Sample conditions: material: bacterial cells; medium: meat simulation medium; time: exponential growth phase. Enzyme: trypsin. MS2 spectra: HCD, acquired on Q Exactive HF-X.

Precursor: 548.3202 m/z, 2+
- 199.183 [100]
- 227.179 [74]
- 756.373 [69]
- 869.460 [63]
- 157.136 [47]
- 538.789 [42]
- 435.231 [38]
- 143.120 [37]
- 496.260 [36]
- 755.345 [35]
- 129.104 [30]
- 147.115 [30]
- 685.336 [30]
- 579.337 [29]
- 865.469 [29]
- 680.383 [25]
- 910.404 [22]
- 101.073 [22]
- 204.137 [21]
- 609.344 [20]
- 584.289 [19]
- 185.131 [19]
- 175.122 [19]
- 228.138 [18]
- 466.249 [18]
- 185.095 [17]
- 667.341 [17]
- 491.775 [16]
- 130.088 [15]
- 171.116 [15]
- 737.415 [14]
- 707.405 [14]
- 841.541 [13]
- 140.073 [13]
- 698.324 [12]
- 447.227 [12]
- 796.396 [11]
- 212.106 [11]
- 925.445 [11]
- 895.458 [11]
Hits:
1. LLIATHNEGK	99%
Error: +15.9 ppm
Protein: dITP/XTP pyrophosphatase (rdgB, A0A1D2L735)
Observed mass: 1094.626 Da
Order not fixed by the main ion series: N7-E8
Peak annotations:
a2	199.183
b2	227.179
y7	756.373
y8	869.460
int. IA-CO	157.136
y8^2	435.231
y1-H2O	129.104
y1	147.115
y6	685.336
y2	204.137
y5	584.289
int. IA	185.131
y9^2	491.775
y1-NH3	130.088
y4	447.227